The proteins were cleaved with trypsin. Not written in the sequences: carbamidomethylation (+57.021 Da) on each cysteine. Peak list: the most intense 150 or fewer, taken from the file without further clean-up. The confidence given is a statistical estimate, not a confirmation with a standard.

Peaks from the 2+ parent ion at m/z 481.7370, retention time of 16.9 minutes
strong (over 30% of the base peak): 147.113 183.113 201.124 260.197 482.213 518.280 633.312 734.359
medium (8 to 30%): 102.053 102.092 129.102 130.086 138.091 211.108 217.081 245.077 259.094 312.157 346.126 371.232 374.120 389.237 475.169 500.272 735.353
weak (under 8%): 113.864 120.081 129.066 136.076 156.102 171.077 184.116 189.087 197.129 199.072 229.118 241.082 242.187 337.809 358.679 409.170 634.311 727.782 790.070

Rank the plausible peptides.
EVTDEELK (almost certain)

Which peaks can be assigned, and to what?
147.113 y1; 260.197 y2; 389.237 y3; 518.280 y4; 633.312 y5; 734.359 y6; 229.118 b2; 129.102 y1-H2O; 130.086 y1-NH3; 242.187 y2-H2O; 371.232 y3-H2O; 500.272 y4-H2O; 358.679 y6-H2O²⁺; 211.108 b2-H2O; 312.157 b3-H2O; 102.053 a1; 201.124 a2; 189.087 int. TD-CO; 199.072 int. TD-H2O; 217.081 int. TD; 241.082 int. EE-H2O; 245.077 int. DE; 259.094 int. EE; 346.126 int. TDE; 374.120 int. DEE; 475.169 int. TDEE; 634.311 y5 isotope

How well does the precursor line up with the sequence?
The theoretical value, m/z 481.7375, yields a relative error of -1.0 ppm.